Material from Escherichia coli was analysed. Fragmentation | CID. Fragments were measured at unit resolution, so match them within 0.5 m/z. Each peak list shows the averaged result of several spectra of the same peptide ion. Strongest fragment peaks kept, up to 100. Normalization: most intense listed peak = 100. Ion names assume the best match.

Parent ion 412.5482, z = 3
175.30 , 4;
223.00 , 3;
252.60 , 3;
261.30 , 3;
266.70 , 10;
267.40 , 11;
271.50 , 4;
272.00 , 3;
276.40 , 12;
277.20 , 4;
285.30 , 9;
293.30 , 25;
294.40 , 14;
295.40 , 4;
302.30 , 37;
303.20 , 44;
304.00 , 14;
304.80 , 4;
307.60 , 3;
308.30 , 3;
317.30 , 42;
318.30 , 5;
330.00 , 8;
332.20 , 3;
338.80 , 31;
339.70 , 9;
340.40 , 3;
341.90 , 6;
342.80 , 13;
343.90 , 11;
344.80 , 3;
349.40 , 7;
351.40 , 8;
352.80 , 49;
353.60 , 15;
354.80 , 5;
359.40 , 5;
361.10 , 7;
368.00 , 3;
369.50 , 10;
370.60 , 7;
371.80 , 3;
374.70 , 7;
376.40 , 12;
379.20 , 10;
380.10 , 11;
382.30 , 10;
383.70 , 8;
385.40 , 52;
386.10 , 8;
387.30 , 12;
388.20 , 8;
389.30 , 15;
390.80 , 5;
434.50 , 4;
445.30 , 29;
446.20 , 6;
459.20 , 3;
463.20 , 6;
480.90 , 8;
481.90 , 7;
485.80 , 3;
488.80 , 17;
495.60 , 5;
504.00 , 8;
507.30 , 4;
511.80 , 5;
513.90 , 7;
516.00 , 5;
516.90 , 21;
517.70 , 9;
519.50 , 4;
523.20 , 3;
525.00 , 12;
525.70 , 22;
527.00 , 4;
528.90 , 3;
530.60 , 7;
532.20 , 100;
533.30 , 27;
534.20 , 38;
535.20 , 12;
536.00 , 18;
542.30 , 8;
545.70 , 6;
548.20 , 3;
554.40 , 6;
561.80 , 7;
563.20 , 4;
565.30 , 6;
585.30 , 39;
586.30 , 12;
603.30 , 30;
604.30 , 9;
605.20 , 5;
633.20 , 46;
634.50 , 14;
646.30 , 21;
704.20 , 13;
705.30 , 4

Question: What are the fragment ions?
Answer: 445.30 is y4, 532.20 is y5, 266.70 is y5^2+, 603.30 is y6, 302.30 is y6^2+, 480.90 is y9^2+, 534.20 is b4, 633.20 is b5, 317.30 is b5^2+, 704.20 is b6, 352.80 is b6^2+, 488.80 is b9^2+, 446.20 is y4 isotope, 533.30 is y5 isotope, 535.20 is b4 isotope, 604.30 is y6 isotope, 705.30 is b6 isotope

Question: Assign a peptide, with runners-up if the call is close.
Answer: M[+15.9949]KEEVASGQIK
Match confidence: confident
Competing matches: n/a

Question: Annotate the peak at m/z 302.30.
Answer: m/z 302.30 represents y6^2+, namely the last 6 residues (ASGQIK), charge 2+.

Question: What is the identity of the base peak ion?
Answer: The peak at m/z 532.20 belongs to y5, i.e. the last 5 residues (SGQIK), charge 1+.

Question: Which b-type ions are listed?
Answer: b4, b5, b6 and b9.